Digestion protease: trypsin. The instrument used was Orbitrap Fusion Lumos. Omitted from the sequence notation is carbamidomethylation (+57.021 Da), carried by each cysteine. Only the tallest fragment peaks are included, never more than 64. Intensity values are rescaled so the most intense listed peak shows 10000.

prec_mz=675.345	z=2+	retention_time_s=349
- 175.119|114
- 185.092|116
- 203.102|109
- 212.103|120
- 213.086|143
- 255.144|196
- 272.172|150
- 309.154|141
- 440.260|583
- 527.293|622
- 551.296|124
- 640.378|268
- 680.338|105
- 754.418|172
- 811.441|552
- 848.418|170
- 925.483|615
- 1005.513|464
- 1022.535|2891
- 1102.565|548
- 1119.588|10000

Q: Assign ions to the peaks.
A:
* 175.119 = y_1+
* 272.172 = y_2+
* 440.260 = y_4+
* 527.293 = y_5+
* 640.378 = y_6+
* 754.418 = y_7+
* 811.441 = y_8+
* 925.483 = y_9+
* 1022.535 = y_10+
* 1119.588 = y_11+
* 255.144 = y_2-NH3+
* 1005.513 = y_10-NH3+
* 1102.565 = y_11-NH3+
* 551.296 = y_11-H2O++
* 213.086 = b_2-H2O+
* 203.102 = a_2+
* 185.092 = SP internal
* 212.103 = PN internal
* 309.154 = PPN internal

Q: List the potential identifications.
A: ETPPNGNLSPAPR (prob. 99%)

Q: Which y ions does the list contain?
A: y1, y2, y4, y5, y6, y7, y8, y9, y10 and y11.

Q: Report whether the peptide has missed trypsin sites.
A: Count: 0.